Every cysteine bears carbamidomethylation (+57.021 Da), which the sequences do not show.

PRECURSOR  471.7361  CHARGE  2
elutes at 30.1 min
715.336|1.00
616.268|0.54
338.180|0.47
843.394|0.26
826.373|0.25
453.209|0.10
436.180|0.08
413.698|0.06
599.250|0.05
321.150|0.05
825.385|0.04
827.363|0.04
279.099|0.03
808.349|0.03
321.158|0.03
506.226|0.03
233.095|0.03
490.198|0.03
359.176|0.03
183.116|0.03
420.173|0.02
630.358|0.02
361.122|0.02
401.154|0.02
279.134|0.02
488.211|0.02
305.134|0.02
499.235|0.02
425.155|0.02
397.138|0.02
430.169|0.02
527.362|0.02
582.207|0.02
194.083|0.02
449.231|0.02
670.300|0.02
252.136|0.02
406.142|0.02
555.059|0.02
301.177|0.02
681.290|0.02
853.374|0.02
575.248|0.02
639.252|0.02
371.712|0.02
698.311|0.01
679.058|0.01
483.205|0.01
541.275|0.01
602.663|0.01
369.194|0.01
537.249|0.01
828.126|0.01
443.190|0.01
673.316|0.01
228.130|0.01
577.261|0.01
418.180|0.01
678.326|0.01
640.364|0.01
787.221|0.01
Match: VQVYDYR
Certainty: 99%
Not ruled out: nothing close
PTMs: none
Elemental formula: C43H63N11O13
Intensity explained: 73%
Bonds covered: 5 of 6
Organism: Bos taurus
Cleavage: one end was not made by the enzyme
Order not fixed by the main ion series: Y6-R7
Peaks accounted for:
ion	m/z
b2	228.130
y2-NH3	321.150
y2	338.180
y3-NH3	436.180
y3	453.209
y4	616.268
y5-NH3	698.311
y5	715.336
y6-H2O	825.385
y6-NH3	826.373
y6	843.394

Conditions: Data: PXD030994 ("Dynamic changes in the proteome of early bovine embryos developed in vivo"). The sample was prepared from Bos taurus. The proteins were cleaved with trypsin. Recorded on timsTOF Pro.